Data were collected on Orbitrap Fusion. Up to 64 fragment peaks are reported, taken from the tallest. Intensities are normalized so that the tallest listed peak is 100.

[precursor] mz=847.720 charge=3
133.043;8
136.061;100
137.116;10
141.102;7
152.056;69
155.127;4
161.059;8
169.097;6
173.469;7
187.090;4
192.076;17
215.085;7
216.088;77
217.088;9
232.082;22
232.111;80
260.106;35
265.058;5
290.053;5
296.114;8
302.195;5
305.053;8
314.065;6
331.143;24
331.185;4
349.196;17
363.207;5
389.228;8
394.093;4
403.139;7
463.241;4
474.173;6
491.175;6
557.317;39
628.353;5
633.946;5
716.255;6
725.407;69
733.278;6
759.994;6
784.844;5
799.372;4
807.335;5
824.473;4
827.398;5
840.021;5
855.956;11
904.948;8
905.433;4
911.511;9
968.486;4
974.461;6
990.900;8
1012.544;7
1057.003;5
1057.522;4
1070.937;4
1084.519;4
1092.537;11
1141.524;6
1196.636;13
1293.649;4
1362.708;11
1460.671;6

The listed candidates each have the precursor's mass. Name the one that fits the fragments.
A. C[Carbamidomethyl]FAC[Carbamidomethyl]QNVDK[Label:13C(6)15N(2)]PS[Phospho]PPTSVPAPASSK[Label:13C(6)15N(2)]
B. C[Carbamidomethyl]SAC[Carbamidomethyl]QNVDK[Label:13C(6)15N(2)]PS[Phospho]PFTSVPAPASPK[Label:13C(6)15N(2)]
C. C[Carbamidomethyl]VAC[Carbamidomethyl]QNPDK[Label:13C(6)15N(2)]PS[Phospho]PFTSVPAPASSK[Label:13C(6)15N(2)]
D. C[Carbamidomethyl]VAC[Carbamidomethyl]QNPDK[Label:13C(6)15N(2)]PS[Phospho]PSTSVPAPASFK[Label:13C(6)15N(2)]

D

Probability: 0.98
Matched peaks:
- a_1, 133.043
- y_1-H2O, 137.116
- internal-PA-CO, 141.102
- y_1, 155.127
- internal-PA, 169.097
- a_2, 232.111
- b_2, 260.106
- internal-PS[Phospho], 265.058
- y_2, 302.195
- b_3, 331.143
- internal-PDK[Label:13C(6)15N(2)], 349.196
- y_7^2, 363.207
- y_3, 389.228
- internal-C[Carbamidomethyl]QN, 403.139
- internal-NPDK[Label:13C(6)15N(2)], 463.241
- internal-AC[Carbamidomethyl]QN, 474.173
- b_4, 491.175
- y_5, 557.317
- y_6, 628.353
- b_6-NH3, 716.255
- y_7, 725.407
- b_6, 733.278
- y_8, 824.473
- y_17-H3PO4^2, 855.956
- y_17^2, 904.948
- y_9, 911.511
- y_10, 1012.544
- y_21-H3PO4^2, 1092.537
- y_21^2, 1141.524
- y_12, 1196.636
- y_14-H3PO4, 1362.708
- y_14, 1460.671